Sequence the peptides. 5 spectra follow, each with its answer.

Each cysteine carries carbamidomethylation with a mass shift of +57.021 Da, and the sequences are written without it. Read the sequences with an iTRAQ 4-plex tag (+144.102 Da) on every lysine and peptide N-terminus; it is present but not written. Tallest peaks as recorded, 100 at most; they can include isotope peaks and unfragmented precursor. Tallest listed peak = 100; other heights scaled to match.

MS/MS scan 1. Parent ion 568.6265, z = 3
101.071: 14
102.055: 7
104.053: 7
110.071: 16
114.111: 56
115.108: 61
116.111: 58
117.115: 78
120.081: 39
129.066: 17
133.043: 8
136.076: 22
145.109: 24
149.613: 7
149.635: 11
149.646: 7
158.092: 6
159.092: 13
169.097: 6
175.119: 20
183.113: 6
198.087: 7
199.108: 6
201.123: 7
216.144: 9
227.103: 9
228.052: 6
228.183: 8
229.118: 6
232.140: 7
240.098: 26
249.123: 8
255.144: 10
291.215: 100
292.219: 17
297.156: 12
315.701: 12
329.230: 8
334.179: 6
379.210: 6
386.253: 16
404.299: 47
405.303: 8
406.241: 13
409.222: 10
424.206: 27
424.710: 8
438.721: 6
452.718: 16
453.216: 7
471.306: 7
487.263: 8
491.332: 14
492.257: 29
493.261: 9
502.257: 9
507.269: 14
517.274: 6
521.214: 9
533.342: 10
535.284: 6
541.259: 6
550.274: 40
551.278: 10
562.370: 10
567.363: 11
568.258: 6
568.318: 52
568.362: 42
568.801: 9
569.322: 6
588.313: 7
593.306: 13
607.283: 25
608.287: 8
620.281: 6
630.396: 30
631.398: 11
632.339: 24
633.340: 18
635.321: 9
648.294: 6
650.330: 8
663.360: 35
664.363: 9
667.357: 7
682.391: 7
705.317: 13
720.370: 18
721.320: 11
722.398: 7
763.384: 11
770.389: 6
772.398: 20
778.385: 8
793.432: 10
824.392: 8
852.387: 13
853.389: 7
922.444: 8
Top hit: SFQQQMQN[+0.9840]YLK
Chance of being right: 0.95
Theoretical neutral mass: 1702.8592 Da | Precursor mass error: -0.9 ppm | Protein match: CD63 antigen (Cd63, P41731) | Species: Mus musculus | Stretches of unproven order: M6-Q7, N8-Y9
Peak annotations: y1 (291.215), y2 (404.299), y4 (682.391), y7(2+) (535.284), b1 (232.140), b2 (379.210), b3 (507.269), b4 (635.321), b5 (763.384), y5-NH3 (793.432), immonium Q (101.071), immonium M (104.053), immonium F (120.081), immonium Y (136.076), intact tag (145.109), reporter ion (114.111), reporter ion (115.108), reporter ion (116.111), reporter ion (117.115), y1+i (292.219), y2+i (405.303)

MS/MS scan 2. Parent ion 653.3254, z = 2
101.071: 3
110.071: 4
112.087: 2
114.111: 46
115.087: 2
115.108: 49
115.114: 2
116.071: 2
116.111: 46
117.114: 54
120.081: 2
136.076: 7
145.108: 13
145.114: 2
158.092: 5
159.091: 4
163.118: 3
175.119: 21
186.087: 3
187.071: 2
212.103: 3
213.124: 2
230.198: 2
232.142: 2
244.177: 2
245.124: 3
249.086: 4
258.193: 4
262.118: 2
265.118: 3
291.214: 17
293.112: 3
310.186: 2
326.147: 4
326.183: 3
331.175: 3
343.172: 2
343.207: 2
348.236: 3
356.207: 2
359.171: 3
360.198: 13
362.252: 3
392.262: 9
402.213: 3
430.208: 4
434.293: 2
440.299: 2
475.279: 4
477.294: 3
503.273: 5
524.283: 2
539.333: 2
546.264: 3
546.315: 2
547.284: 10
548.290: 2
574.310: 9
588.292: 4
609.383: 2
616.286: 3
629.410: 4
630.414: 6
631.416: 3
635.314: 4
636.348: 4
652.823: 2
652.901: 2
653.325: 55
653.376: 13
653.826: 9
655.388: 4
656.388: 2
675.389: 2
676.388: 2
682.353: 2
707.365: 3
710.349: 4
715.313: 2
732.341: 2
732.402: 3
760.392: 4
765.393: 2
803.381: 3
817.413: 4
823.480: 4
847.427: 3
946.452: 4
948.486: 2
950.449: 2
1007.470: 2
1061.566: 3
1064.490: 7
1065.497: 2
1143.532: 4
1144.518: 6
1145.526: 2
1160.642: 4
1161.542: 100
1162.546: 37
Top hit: PGGFAWGEGQR
Chance of being right: 0.99
Theoretical neutral mass: 1304.6384 Da | Precursor mass error: -1.6 ppm | Protein match: Derlin-2 (Derl2, Q8BNI4) | Species: Mus musculus | Stretches of unproven order: G9-Q10
Peak annotations: y1 (175.119), y3 (360.198), y5 (546.264), y6 (732.341), y7 (803.381), y8 (950.449), y9 (1007.470), y10 (1064.490), b3 (356.207), b4 (503.273), b5 (574.310), b6 (760.392), b7 (817.413), b8 (946.452), y1-NH3 (158.092), y3-NH3 (343.172), y6-NH3 (715.313), a4 (475.279), a5 (546.315), precursor(2+) (653.325), int(GGF) (262.118), immonium Q (101.071), immonium R-NH3 (112.087), immonium F (120.081), immonium W (159.091), intact tag (145.108), reporter ion (114.111), reporter ion (115.108), reporter ion (115.114), reporter ion (116.111), reporter ion (117.114), precursor(2+)+i (653.826), y10+i (1065.497)

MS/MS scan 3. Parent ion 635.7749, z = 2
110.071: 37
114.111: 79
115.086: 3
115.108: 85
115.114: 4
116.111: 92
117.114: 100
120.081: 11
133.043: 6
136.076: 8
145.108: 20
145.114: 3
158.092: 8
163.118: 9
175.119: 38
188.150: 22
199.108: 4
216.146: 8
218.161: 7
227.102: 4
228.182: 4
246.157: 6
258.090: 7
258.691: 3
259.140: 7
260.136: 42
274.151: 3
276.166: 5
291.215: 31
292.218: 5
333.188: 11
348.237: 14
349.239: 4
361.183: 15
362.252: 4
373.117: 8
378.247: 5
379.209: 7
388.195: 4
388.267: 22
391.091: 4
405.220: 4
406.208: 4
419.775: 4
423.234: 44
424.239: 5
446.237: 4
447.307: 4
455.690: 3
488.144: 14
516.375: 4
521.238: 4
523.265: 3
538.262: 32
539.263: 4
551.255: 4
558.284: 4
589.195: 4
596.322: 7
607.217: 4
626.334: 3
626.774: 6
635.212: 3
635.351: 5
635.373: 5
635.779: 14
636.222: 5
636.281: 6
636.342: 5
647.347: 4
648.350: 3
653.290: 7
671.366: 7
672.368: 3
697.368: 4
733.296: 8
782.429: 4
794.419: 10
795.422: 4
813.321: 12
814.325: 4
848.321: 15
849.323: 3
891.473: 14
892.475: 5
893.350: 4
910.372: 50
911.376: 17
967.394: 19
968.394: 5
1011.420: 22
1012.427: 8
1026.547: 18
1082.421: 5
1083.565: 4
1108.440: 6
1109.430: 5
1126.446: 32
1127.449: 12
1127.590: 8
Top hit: DTPCDDFTR
Chance of being right: 0.99
Theoretical neutral mass: 1269.5418 Da | Precursor mass error: -5.1 ppm | Protein match: Progranulin (Grn, P28798) | Species: Mus musculus | Termini: one end was not made by the enzyme | Stretches of unproven order: none
Peak annotations: y1 (175.119), y2 (276.166), y3 (423.234), y4 (538.262), y5 (653.290), y6 (813.321), y7 (910.372), y7(2+) (455.690), y8 (1011.420), b1 (260.136), b2 (361.183), b5 (733.296), b6 (848.321), y1-NH3 (158.092), y2-NH3 (259.140), y3-H2O (405.220), y3-NH3 (406.208), y4-NH3 (521.238), y7-NH3 (893.350), a2 (333.188), precursor-H2O(2+) (626.774), precursor(2+) (635.779), int(TP) (199.108), int(PC) (258.090), int(PCD) (373.117), int(CDD) (391.091), int(PCDD) (488.144), int(PCDDF) (635.212), immonium F (120.081), immonium C(cam) (133.043), intact tag (145.108), reporter ion (114.111), reporter ion (115.108), reporter ion (115.114), reporter ion (116.111), reporter ion (117.114), y3+i (424.239), y4+i (539.263), precursor(2+)+i (636.281), y6+i (814.325), b6+i (849.323), y7+i (911.376), y8+i (1012.427)

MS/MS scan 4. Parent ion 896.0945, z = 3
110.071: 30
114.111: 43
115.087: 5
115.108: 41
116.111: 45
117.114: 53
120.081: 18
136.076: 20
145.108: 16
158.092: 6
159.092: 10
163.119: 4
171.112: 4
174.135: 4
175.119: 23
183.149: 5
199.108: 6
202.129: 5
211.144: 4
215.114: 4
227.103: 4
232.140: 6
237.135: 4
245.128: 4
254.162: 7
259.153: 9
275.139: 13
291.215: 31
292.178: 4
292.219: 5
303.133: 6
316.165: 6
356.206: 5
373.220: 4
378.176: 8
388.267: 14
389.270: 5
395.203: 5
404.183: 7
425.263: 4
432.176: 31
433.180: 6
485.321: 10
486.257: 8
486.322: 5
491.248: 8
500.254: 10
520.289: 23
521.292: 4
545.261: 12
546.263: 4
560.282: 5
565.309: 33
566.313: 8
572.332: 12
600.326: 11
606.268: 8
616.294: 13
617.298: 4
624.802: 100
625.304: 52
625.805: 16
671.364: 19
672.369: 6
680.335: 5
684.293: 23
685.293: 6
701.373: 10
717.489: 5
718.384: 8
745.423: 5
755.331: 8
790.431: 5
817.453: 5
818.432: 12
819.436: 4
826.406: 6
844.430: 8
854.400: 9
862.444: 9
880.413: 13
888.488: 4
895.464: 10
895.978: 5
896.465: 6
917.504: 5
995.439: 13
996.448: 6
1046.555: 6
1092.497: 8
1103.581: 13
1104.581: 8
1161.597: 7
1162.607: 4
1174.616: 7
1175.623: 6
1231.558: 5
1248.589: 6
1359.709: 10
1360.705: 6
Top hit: GGPPFAFVEFEDPRDAEDAVYGR picked at isotope +1
Chance of being right: 0.99
Theoretical neutral mass: 2684.2629 Da | Protein match: Serine/arginine-rich splicing factor 1 (Srsf1, Q6PDM2) | Species: Mus musculus | Stretches of unproven order: P4-F5, E9-D12, P13-R14, A16-E17, A19-V20
Peak annotations: y1 (175.119), y2 (232.140), y3 (395.203), y5 (565.309), y6 (680.335), y8 (880.413), y9 (995.439), y11 (1248.589), y11(2+) (624.802), b1 (202.129), b2 (259.153), b3 (356.206), b5 (600.326), b6 (671.364), b7 (818.432), b8 (917.504), y1-NH3 (158.092), y2-NH3 (215.114), y3-NH3 (378.176), y11-NH3 (1231.558), y11-NH3(2+) (616.294), a1 (174.135), a5 (572.332), a7 (790.431), int(PFA) (316.165), int(PRDAED) (684.293), immonium F (120.081), immonium Y (136.076), intact tag (145.108), reporter ion (114.111), reporter ion (115.108), reporter ion (116.111), reporter ion (117.114), y5+i (566.313), y11(2+)+i (625.304), y11(2+)+2i (625.805), b6+i (672.369), int(PRDAED)+i (685.293), b7+i (819.436), y9+i (996.448)

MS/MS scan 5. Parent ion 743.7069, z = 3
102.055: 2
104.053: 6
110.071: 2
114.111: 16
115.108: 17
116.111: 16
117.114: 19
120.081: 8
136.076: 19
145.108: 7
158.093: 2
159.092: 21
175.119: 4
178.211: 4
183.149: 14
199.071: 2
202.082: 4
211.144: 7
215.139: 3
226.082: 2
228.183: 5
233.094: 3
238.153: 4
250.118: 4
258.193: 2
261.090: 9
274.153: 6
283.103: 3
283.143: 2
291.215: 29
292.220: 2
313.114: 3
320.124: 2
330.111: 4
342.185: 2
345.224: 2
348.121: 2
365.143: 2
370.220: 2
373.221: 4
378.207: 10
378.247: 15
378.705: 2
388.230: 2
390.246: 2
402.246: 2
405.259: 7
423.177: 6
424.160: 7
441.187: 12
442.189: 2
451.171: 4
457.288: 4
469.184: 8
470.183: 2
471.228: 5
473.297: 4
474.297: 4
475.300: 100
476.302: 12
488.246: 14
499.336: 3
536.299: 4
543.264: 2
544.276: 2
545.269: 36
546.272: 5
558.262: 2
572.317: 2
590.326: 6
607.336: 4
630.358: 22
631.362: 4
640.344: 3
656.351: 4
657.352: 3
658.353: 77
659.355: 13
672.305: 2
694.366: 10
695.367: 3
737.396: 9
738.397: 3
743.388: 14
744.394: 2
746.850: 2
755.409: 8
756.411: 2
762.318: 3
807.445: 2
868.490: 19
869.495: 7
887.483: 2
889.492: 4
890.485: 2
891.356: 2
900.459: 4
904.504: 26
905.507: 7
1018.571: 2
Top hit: EVN[+0.9840]GLPIMESNYFDPSK
Chance of being right: 0.99
Theoretical neutral mass: 2228.0915 Da | Precursor mass error: +3.3 ppm | Protein match: NADH dehydrogenase [ubiquinone] 1 beta subcomplex subunit 11, mitochondrial (Ndufb11, O09111) | Species: Mus musculus | Stretches of unproven order: M8-N11
Peak annotations: y1 (291.215), y2 (378.247), y3 (475.300), y3(2+) (238.153), y4 (590.326), y5 (737.396), y6 (900.459), b1 (274.153), b2 (373.221), b3 (488.246), b4 (545.269), b5 (658.353), b6 (755.409), b7 (868.490), y3-H2O (457.288), y4-H2O (572.317), y10-H2O(2+) (672.305), b5-H2O (640.344), a2 (345.224), a5 (630.358), int(LP-CO) (183.149), int(SN) (202.082), int(LP) (211.144), int(ME-CO) (233.094), int(ME) (261.090), int(MES-H2O) (330.111), int(PIM) (342.185), int(MES) (348.121), int(SNY) (365.143), int(PIME) (471.228), int(PIMES) (558.262), immonium E (102.055), immonium M (104.053), immonium F (120.081), immonium Y (136.076), intact tag (145.108), reporter ion (114.111), reporter ion (115.108), reporter ion (116.111), reporter ion (117.114), y1+i (292.220), y3+i (476.302), b4+i (546.272), a5+i (631.362), b5+i (659.355), y5+i (738.397), b6+i (756.411), b7+i (869.495)

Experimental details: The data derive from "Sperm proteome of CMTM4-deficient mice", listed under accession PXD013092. Sample from Mus musculus. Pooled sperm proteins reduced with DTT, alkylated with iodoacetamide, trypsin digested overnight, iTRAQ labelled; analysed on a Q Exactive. Experimental condition: material: sperm; itraq mix: Cmtm4 knockout and wild type. The digesting enzyme was trypsin. Acquisition was done on Q Exactive.